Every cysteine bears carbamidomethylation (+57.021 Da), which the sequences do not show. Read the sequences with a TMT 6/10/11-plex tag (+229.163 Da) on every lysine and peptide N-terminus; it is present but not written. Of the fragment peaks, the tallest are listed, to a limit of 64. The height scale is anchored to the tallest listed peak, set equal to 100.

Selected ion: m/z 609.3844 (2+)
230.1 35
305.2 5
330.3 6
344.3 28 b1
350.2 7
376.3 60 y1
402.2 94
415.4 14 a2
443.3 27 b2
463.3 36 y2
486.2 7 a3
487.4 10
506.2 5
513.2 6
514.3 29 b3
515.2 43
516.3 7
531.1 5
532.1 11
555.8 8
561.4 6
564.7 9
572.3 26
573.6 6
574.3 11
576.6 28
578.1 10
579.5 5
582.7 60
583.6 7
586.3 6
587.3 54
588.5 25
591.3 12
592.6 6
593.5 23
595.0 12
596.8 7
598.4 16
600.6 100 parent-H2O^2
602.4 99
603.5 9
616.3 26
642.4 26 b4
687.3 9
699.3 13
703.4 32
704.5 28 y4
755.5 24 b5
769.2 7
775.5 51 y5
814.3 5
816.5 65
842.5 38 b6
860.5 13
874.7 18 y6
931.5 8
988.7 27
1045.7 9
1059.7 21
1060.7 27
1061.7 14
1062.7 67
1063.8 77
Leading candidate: NVAQISK
Posterior probability: 99%
Mods: only the fixed ones | Calculated monoisotopic mass: 1216.7545 Da | Share of listed intensity explained: 31% | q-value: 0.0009 | Termini: one end was not made by the enzyme

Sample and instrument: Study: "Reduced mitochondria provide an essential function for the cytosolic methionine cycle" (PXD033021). Source organism: Paratrimastix pyriformis. Experimental condition: material: cells; tmt channels: differential centrifugation subcellular fractions (LOPIT). Digestion protease: trypsin. For these measurements the instrument was Orbitrap Fusion and fragmentation was done by CID. Expect fragment mass errors of up to 0.5 m/z.